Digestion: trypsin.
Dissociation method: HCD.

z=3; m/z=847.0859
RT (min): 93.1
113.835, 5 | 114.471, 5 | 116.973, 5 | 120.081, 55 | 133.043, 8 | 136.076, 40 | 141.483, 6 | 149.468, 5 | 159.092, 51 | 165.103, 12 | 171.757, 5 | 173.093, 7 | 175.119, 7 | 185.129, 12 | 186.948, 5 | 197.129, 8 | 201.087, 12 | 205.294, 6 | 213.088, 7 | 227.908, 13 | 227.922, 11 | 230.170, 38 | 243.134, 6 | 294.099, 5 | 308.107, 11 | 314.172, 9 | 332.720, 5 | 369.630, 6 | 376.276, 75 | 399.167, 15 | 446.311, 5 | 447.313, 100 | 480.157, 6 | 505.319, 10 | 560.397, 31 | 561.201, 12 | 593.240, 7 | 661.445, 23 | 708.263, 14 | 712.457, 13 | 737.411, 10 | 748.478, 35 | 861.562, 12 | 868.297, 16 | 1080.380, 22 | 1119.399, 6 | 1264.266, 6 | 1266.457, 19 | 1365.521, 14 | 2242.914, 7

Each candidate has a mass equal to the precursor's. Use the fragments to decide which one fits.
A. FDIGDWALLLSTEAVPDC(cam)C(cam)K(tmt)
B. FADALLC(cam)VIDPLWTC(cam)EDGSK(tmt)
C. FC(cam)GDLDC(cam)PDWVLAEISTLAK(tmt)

C, FC(cam)GDLDC(cam)PDWVLAEISTLAK(tmt). Matched b and y ions per candidate: 1 for A, 1 for B and 14 for C.

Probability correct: 99%
What each peak is: 120.081 F immonium | 133.043 C(cam) immonium | 159.092 W immonium | 173.093 internal-AE-CO | 185.129 internal-LA | 201.087 internal-AE | 213.088 internal-PD | 230.170 cleaved tag | 243.134 internal-EI | 308.107 b2 | 314.172 internal-LAE | 376.276 y1 | 399.167 internal-PDW | 447.313 y2 | 480.157 b4 | 560.397 y3 | 593.240 b5 | 661.445 y4 | 708.263 b6 | 748.478 y5 | 861.562 y6 | 868.297 b7 | 1080.380 b9 | 1266.457 b10 | 1365.521 b11